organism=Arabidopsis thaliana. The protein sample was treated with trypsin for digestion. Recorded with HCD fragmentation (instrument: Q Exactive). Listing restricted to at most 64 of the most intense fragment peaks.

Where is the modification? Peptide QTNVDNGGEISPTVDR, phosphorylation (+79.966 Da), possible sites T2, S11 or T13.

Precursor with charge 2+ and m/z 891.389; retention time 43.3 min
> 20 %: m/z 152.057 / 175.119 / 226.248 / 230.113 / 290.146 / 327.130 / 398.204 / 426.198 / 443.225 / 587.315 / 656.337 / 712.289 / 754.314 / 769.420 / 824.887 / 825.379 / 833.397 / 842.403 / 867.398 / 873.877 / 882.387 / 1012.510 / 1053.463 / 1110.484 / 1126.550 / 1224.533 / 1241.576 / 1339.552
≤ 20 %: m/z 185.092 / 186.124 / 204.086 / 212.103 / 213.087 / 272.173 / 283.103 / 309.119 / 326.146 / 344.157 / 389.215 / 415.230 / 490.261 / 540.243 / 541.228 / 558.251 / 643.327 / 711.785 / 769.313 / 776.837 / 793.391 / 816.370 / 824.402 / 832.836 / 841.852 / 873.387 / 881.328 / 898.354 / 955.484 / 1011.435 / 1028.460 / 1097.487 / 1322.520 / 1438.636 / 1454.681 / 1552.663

The evidence from y4 at 490.261 and y5 at 587.315 fits S11 and not T13. It is S11, and not T2, that fits y6 at 754.314, y11 at 1224.533 and y12 at 1339.552. The modification lies on S11, hence QTNVDNGGEIS(ph)PTVDR.

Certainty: 99%
Peak labels: y1 175.119, b2-H2O 212.103, b2-NH3 213.087, b2 230.113, y2 290.146, b3-H2O 326.146, b3-NH3 327.130, b3 344.157, y3 389.215, a4 415.230, b4-NH3 426.198, b4 443.225, y4 490.261, b5-H2O 540.243, b5-NH3 541.228, b5 558.251, y5 587.315, y6-H3PO4 656.337, b7-NH3 712.289, y6 754.314, b8-NH3 769.313, y7-H3PO4 769.420, y14^2+ 776.837, precursor-H3PO4^2+ 842.403, y7 867.398, precursor-H2O^2+ 882.387, b9-NH3 898.354, y9-H3PO4 955.484, b10-NH3 1011.435, y10-H3PO4 1012.510, b10 1028.460, y9 1053.463, b11-H3PO4 1097.487, y10 1110.484, y11-H3PO4 1126.550, y11 1224.533, y12-H3PO4 1241.576, y12-NH3 1322.520, y12 1339.552, y14-H3PO4 1454.681, y14 1552.663